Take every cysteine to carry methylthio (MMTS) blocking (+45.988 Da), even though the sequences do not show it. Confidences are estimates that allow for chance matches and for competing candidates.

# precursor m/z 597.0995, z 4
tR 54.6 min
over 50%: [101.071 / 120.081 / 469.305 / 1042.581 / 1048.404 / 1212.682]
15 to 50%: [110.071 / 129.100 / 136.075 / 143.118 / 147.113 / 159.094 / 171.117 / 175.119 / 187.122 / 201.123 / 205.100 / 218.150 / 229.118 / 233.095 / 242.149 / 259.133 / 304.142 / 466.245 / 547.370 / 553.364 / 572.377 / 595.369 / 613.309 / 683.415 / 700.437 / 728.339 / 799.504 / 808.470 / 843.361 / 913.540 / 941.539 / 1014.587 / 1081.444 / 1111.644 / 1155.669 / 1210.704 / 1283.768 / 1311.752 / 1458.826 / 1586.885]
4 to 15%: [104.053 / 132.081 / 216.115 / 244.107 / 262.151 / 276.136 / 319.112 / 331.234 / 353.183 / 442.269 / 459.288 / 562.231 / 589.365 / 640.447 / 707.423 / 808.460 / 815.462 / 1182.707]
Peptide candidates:
1. TPTALRPAPHLGVFQVQLQIAK | 99%
Share of listed intensity explained: 41% | Bond coverage: 13 of 21 | Residues whose order the peaks leave open: T1-A8, P9-H10
Peaks accounted for: 101.07 immonium Q | 110.07 immonium H | 120.08 immonium F | 147.11 y1 | 201.12 y2-NH3 | 218.15 y2 | 331.23 y3 | 353.18 b4-H2O | 442.27 y4-NH3 | 459.29 y4 | 572.38 y5 | 683.42 y6-NH3 | 700.44 y6 | 799.50 y7 | 808.47 b8 | 1014.59 a10 | 1042.58 b10 | 1155.67 b11 | 1212.68 b12 | 1311.75 b13 | 1458.83 b14 | 1586.89 b15

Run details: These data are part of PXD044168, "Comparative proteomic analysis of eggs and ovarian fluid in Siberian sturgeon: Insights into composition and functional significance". The sample derives from Acipenser baerii. Comparative proteomic study of eggs and ovarian fluid collected from the same five hormonally stimulated Siberian sturgeon females in the spawning season. The aim was to characterise the protein composition of both materials and identify differentially abundant proteins and their functions. The digest was prepared with trypsin. Acquisition instrument: Orbitrap Exploris 480.